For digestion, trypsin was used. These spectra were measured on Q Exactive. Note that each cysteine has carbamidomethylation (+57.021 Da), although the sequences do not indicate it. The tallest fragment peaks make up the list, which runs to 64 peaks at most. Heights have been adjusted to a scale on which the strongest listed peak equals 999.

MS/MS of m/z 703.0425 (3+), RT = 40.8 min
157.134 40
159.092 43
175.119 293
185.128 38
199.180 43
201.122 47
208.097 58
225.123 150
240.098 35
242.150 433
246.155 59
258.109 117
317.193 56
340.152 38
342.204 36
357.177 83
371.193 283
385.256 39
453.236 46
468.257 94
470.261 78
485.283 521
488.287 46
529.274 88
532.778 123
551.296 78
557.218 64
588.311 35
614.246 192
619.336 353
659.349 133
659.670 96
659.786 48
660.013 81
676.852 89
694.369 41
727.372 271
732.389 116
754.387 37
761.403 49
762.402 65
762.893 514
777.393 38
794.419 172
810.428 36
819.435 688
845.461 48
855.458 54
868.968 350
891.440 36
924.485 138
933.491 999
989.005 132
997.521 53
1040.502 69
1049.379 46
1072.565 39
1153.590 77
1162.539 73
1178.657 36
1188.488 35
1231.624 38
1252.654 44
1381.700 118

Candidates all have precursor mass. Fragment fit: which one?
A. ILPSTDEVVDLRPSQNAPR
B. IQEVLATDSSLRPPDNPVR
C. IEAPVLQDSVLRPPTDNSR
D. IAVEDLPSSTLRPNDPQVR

Option B: IQEVLATDSSLRPPDNPVR. Count of matched b and y ions: 5 for A, 14 for B, 2 for C and 3 for D.

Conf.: secure
Fragment annotation:
| m/z | ion |
|---|---|
| 157.134 | int. LA-CO |
| 175.119 | y1 |
| 185.128 | int. LA |
| 201.122 | int. SL |
| 225.123 | b2-NH3 |
| 240.098 | int. QE-H2O |
| 242.150 | b2 |
| 258.109 | int. QE |
| 342.204 | int. EVL |
| 357.177 | int. QEV |
| 371.193 | b3 |
| 453.236 | b4-NH3 |
| 468.257 | y4-NH3 |
| 470.261 | b4 |
| 485.283 | y4 |
| 619.336 | y11²⁺ |
| 676.852 | y12²⁺ |
| 727.372 | y13²⁺ |
| 762.893 | y14²⁺ |
| 777.393 | y7-NH3 |
| 794.419 | y7 |
| 810.428 | y15-H2O²⁺ |
| 819.435 | y15²⁺ |
| 868.968 | y16²⁺ |
| 924.485 | y17-H2O²⁺ |
| 933.491 | y17²⁺ |
| 989.005 | y18-NH3²⁺ |
| 997.521 | y18²⁺ |